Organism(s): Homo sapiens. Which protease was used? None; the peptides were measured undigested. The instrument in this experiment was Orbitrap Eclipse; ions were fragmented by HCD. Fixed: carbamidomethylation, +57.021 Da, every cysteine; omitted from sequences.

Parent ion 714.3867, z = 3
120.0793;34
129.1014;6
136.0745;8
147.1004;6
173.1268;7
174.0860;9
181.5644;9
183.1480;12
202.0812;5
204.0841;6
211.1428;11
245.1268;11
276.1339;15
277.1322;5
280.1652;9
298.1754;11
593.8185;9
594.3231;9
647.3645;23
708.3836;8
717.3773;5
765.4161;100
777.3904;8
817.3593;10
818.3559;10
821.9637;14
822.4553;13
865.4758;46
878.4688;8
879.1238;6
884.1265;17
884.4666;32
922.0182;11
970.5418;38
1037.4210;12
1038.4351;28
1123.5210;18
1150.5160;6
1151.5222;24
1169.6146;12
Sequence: NSPLSLPFVPGRVPPSSFSR
Confidence: 90%
Chemical formula: C98H153N27O27; Theoretical neutral mass: 2140.1429 Da; Matched intensity: 60%; Cleavages seen: 7 of 19; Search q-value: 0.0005; From protein: Opiorphin prepropeptide (OPRPN, Q99935); Residues: 58-77; Observed mass: 2140.138 Da
What each peak is:
120.0793	imm F
174.0860	a2
183.1480	int PL-CO
202.0812	b2
211.1428	int PL
245.1268	y2-NH3
280.1652	int SPL-H2O
298.1754	int SPL
593.8185	y11^2
594.3231	b6-H2O
647.3645	y18^3
708.3836	prec-H2O^3
765.4161	y14^2
777.3904	y7
821.9637	y15^2
865.4758	y16^2
922.0182	y17^2
970.5418	y18^2
1169.6146	y11-NH3